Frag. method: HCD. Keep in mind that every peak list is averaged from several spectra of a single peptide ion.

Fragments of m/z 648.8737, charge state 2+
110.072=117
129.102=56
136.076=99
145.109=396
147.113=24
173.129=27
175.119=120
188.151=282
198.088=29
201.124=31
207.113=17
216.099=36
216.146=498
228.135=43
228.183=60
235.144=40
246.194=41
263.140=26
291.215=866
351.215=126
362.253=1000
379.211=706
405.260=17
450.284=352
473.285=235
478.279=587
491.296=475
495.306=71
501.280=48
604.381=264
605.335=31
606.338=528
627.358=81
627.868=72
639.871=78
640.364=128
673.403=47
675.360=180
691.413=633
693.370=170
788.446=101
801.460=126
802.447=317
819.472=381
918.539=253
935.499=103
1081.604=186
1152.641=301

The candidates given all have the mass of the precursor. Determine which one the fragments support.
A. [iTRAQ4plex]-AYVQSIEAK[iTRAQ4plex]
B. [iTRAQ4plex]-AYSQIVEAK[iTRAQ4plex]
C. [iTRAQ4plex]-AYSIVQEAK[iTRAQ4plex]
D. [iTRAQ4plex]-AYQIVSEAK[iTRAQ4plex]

Candidate A.

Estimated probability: 99%
Peak labels: [(136.076, "imm Y"), (145.109, "cleaved tag"), (173.129, "internal-SI-CO"), (188.151, "a1"), (198.088, "internal-QS-H2O"), (201.124, "internal-SI"), (216.099, "internal-QS"), (216.146, "b1"), (228.135, "internal-VQ"), (235.144, "internal-YV-CO"), (263.140, "internal-YV"), (291.215, "y1"), (351.215, "a2"), (362.253, "y2"), (379.211, "b2"), (450.284, "a3"), (473.285, "y3-H2O"), (478.279, "b3"), (491.296, "y3"), (604.381, "y4"), (606.338, "b4"), (639.871, "precursor-H2O++"), (640.364, "precursor-NH3++"), (673.403, "y5-H2O"), (675.360, "b5-H2O"), (691.413, "y5"), (693.370, "b5"), (788.446, "b6-H2O"), (801.460, "y6-H2O"), (802.447, "y6-NH3"), (819.472, "y6"), (918.539, "y7"), (935.499, "b7"), (1081.604, "y8")]